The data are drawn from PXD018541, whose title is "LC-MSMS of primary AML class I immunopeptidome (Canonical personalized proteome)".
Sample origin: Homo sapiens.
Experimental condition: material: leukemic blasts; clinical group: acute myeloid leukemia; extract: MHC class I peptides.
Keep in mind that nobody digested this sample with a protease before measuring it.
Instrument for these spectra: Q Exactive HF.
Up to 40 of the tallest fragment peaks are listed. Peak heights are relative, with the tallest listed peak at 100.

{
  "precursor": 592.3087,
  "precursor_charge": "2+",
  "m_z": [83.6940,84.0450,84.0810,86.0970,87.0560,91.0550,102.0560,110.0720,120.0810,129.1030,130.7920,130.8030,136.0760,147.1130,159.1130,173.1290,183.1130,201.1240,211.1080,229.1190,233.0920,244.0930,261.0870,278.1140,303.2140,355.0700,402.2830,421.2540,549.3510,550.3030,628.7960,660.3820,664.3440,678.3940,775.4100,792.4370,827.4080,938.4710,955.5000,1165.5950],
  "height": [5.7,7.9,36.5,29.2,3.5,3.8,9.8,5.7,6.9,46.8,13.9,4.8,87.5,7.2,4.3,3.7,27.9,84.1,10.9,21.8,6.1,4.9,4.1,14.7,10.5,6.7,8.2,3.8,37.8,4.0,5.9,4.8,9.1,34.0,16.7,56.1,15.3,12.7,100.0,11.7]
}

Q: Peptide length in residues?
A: 9 residues in total.

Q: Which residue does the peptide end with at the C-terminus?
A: Lysine, symbol K.

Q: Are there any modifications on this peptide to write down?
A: No, none.

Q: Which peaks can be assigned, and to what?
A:
- 955.5000: y7
- 136.0760: imm. Y
- 201.1240: a2
- 792.4370: y6
- 129.1030: y1-H2O
- 549.3510: y4
- 84.0810: imm. K-NH3
- 678.3940: y5
- 229.1190: b2
- 775.4100: y6-NH3
- 278.1140: int. YN
- 938.4710: y7-NH3
- 211.1080: b2-H2O
- 303.2140: y2
- 102.0560: a1
- 402.2830: y3
- 84.0450: imm. E-H2O
- 147.1130: y1
- 120.0810: imm. F
- 244.0930: int. NE
- 660.3820: y5-H2O
- 87.0560: imm. N

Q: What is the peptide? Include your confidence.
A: EVYNEFVRK
Confidence: secure, 99%
Other candidates: none

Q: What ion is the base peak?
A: The peak at m/z 955.5000 comes from y7, that is, the last 7 residues (YNEFVRK), charge 1+.